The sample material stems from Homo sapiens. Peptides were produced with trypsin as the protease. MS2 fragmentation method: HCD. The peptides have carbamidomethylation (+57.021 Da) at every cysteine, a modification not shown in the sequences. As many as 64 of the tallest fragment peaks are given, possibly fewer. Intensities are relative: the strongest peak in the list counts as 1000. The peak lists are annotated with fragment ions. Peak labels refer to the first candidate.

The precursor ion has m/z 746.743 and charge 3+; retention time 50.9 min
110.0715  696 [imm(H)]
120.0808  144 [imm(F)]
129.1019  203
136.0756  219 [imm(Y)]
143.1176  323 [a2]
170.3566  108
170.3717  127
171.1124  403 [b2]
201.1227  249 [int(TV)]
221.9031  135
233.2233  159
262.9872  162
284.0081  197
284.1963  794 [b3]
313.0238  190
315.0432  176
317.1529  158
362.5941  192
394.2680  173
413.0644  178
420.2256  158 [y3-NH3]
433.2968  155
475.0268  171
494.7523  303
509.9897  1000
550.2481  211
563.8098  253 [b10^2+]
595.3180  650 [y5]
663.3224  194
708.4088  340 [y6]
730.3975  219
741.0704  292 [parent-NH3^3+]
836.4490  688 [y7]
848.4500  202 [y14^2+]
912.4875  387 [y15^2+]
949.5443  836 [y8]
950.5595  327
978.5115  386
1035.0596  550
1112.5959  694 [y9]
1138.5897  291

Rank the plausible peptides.
AVLMKIDAFHYIQLGTVYR (99%)